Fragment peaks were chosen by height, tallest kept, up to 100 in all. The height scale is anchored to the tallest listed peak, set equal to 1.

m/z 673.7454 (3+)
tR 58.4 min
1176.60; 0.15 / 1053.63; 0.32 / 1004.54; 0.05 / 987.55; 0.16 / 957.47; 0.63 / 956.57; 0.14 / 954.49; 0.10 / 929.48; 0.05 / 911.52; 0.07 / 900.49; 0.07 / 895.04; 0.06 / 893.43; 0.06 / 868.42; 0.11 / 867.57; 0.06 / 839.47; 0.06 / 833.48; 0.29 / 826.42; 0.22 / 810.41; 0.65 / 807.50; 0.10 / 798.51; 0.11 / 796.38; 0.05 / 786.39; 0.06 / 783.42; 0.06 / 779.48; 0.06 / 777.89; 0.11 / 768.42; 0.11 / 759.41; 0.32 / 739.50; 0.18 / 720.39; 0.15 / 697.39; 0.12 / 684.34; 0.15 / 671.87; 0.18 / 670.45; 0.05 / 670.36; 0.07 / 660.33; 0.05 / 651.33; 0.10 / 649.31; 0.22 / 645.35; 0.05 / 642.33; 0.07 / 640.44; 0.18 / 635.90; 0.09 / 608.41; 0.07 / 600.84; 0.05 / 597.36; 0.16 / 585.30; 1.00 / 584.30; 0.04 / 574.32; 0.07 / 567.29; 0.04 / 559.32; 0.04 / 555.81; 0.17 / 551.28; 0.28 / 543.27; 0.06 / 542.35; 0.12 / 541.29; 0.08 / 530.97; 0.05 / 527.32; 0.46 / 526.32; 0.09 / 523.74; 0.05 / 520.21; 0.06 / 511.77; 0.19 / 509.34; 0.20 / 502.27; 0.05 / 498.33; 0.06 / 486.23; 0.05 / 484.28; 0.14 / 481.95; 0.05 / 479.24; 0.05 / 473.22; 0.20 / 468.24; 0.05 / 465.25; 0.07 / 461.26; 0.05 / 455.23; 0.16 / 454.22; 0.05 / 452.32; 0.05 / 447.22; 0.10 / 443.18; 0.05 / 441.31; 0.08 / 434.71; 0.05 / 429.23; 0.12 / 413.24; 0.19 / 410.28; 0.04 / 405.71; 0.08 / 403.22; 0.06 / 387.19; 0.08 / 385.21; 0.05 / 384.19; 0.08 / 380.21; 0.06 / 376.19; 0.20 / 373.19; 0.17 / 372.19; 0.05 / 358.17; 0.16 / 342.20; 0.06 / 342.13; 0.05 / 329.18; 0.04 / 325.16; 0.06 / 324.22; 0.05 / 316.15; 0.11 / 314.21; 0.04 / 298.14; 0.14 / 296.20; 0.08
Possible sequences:
* IVEALAGKEVAAQVKAPLVL (0.90)
Formula: C93H163N23O26
Calculated mass: 2018.2140 Da
Mass error: +0.2 ppm
Matched intensity: 10%
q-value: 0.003
Species: Camelus dromedarius
Precursor neutral mass: 2018.214 Da
Marked peaks: y4 at 441.31; y6 at 640.44; y7 at 739.50; y8 at 867.57; b3 at 342.20; b4 at 413.24; b5 at 526.32; b6 at 597.36; b9 at 911.52; b18(2+) at 895.04; a3 at 314.21; a5 at 498.33

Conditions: organism=Camelus dromedarius. Experimental condition: run type: fraction series; material: supraoptic nucleus; setting: winter; extract: aqueous 2,5-dihydroxybenzoic acid extract, C18 HPLC fraction. Prep note: protease digestion skipped. Tandem mass spectra were obtained on impact HD.